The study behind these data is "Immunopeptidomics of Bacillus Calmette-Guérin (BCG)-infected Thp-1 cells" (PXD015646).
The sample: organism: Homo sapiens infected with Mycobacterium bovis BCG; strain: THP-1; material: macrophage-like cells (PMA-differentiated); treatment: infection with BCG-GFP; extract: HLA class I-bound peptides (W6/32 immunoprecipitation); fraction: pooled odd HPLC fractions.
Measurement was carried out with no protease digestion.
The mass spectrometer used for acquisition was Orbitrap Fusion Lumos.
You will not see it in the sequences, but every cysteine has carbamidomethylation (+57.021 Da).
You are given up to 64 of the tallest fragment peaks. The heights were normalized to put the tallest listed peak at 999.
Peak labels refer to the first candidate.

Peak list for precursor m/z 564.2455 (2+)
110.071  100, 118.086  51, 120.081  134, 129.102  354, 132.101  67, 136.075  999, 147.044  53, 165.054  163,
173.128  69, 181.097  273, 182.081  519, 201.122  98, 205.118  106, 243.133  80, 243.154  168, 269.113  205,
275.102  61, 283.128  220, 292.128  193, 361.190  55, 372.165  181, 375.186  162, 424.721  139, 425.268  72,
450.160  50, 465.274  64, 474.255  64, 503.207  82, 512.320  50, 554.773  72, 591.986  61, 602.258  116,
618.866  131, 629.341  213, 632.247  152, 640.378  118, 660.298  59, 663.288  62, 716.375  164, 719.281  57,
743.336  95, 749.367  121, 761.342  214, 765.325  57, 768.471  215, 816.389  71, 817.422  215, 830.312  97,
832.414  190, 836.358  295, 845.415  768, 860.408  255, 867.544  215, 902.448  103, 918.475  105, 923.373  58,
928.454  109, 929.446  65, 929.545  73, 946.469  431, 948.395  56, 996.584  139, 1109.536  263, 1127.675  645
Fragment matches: 118.086: y1; 205.118: y2; 602.258: y5; 765.325: y6; 836.358: y7; 292.128: b2; 663.288: b5; 923.373: b7; 275.102: b2-NH3; 110.071: imm H; 136.075: imm Y
First choice: YQAYHMESV
ID confidence: confident
Mods: none | Formula: C50H70N12O16S | Theoretical neutral mass: 1126.4753 Da | Mass error: +1.0 ppm | Share of listed intensity explained: 19% | Bond coverage: 6 of 8